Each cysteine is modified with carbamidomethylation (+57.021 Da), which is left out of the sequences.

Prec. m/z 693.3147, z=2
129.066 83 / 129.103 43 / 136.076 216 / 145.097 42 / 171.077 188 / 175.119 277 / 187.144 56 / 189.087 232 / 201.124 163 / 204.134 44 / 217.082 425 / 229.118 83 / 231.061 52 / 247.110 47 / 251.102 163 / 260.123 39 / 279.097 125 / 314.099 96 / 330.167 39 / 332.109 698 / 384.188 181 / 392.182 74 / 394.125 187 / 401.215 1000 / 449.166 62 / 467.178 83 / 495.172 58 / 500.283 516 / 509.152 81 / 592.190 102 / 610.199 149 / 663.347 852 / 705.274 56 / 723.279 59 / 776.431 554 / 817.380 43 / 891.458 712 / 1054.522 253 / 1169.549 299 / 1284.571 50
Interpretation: TN[+0.9840]DYDLYVPER - 0.99
Mods: deamidation on N2
Formula: C61H88N14O23
Calculated monoisotopic mass: 1384.6147 Da
Precursor mass error: +0.1 ppm
Matched intensity: 92%
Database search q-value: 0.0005
Order not fixed by the main ion series: P9-E10
Identified fragments: 175.119 = y1, 401.215 = y3, 500.283 = y4, 663.347 = y5, 776.431 = y6, 891.458 = y7, 1054.522 = y8, 1169.549 = y9, 1284.571 = y10, 217.082 = b2, 332.109 = b3, 495.172 = b4, 610.199 = b5, 723.279 = b6, 384.188 = y3-NH3, 314.099 = b3-H2O, 592.190 = b5-H2O, 705.274 = b6-H2O, 189.087 = a2, 467.178 = a4, 201.124 = DL-CO internal, 229.118 = DL internal, 231.061 = N[+0.9840]D internal, 251.102 = DY-CO internal, 279.097 = DY internal, 392.182 = YDL internal, 394.125 = N[+0.9840]DY internal, 509.152 = N[+0.9840]DYD internal, 136.076 = imm. Y

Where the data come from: The origin of the sample is Photorhabdus laumondii. Cleavage enzyme: trypsin. Instrument used: Q Exactive.